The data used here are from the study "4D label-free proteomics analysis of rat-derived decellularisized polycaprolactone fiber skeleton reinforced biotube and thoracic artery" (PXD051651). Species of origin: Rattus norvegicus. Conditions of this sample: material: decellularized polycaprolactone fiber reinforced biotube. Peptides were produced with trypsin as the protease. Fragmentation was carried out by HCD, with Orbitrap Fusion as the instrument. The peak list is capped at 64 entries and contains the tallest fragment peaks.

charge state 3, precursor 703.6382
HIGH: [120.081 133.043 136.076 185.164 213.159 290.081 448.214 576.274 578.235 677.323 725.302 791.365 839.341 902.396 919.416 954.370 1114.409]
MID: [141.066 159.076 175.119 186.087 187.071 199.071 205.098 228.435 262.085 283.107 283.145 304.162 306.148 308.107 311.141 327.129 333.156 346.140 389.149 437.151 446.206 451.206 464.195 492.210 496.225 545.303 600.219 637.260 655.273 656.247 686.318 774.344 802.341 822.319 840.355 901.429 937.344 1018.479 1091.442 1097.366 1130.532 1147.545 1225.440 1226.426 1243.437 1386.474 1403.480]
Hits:
  ADTGFYFC(+57.02)EVQNTQGSER - near certain
Modified residues: carbamidomethylation on C8 | Monoisotopic mass: 2107.8905 Da | Intensity explained: 52% | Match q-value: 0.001 | Source protein: Sialic acid binding Ig like lectin 1 (Siglec1, A0ABK0M248) | Protein positions: 384-401 | Protein's organism: Rattus norvegicus | Order taken from the database: A1-D2, T3-F5, E9-V10, G15-S16
Identified fragments: y1 175.12 | y2 304.16 | y4 448.21 | y5 576.27 | y6 677.32 | y7 791.37 | y8 919.42 | y10 1147.55 | b2 187.07 | b5 492.21 | b6 655.27 | b7 802.34 | y7-NH3 774.34 | y8-NH3 902.40 | y8-H2O 2+ 451.21 | b4-H2O 327.13 | b6-H2O 637.26 | a2 159.08 | internal QG 186.09 | internal GF 205.10 | internal C(+57.02)E-CO 262.09 | internal FY-CO 283.15 | internal C(+57.02)E 290.08 | internal FC(+57.02) 308.11 | internal FY 311.14 | internal C(+57.02)EV 389.15 | internal FC(+57.02)E 437.15 | imm(F) 120.08 | imm(C(cam)) 133.04 | imm(Y) 136.08
Probably co-isolated: VIFGQYC(+57.02)EC(+57.02)DNFNC(+57.02)ER, 3+, precursor 704.28. Ions: b2 213.16 | y3 464.20 | y4 578.24 | y5 725.30 | y6 839.34 | y7 954.37 | y8 1114.41 | y10 1403.48